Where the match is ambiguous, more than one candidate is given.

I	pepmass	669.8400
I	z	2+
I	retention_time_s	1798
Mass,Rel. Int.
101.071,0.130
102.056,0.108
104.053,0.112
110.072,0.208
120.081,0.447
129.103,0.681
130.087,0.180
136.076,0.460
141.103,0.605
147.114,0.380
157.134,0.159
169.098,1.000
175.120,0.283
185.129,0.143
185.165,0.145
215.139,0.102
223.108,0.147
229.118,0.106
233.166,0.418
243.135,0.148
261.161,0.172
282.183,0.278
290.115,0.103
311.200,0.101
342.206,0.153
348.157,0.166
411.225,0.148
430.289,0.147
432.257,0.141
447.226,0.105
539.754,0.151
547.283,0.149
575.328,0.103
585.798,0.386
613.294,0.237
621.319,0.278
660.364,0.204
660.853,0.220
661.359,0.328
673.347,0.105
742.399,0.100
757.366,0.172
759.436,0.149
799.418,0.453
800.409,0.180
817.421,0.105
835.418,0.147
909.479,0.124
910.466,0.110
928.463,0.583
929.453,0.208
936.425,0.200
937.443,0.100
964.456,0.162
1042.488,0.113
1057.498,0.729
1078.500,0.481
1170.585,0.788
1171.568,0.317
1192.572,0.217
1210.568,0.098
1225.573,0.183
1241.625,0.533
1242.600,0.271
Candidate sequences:
1. PALEEGERYFK, confident
Elemental formula: C61H91N15O19
Monoisotopic mass: 1337.6616 Da
Matched intensity: 55%
Termini: one end was not made by the enzyme
Residues the ladder does not order: E7-F10
Ion assignments:
  102.056 imm(E)
  120.081 imm(F)
  129.103 y1-H2O
  130.087 y1-NH3
  136.076 imm(Y)
  141.103 a2
  147.114 y1
  157.134 int. AL-CO
  169.098 b2
  185.129 int. AL
  215.139 int. LE-CO
  243.135 int. LE
  282.183 b3
  411.225 b4
  585.798 y9^2
  621.319 y10^2
  742.399 y5
  799.418 y6
  928.463 y7
  1057.498 y8
  1170.585 y9
  1192.572 b10
  1241.625 y10

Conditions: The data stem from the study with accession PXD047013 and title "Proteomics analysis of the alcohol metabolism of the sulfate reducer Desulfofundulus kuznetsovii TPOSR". Sample organism: Desulfofundulus sp. TPOSR. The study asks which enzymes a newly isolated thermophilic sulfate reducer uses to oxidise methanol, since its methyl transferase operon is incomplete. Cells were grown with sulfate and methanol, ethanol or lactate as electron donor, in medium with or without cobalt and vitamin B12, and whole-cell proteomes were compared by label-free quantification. Sample details: strain: TPOSR (DSM 110707); genome: GCF_011393055.1; material: cells; treatment: lactate (20 mM) as electron donor; time: mid-exponential phase. The peptides result from digestion with trypsin. These are HCD spectra acquired on Orbitrap Exploris 480.